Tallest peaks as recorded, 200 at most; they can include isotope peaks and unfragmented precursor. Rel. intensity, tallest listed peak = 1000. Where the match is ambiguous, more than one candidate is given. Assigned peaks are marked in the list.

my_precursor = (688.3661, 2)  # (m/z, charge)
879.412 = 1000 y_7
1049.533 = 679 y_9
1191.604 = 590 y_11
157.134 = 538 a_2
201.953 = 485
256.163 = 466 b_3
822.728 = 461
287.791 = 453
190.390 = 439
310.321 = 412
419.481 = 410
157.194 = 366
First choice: ALAAGIEDVVFDR
Est. probability: 90%
PTMs: none | Chemical formula: C61H98N16O20 | Precursor error: +2.4 ppm | Explained intensity: 52% | Bond coverage: 4 of 12 | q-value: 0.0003 | Protein match: Large ribosomal subunit protein uL18 (rplR, A0A4P9C8C1) | Protein's organism: Eubacterium maltosivorans | Observed mass: 1374.718 Da

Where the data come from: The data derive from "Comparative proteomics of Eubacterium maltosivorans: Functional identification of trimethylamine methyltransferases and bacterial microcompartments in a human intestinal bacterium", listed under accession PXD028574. Sample species: Eubacterium maltosivorans. Sample conditions: material: cells; medium: basal medium with 2.5 g/L peptone and 2.5 g/L yeast extract; treatment: carnitine; dose: 20 mM; time: late exponential phase. The digesting enzyme was trypsin. These are HCD spectra acquired on Orbitrap Exploris 480.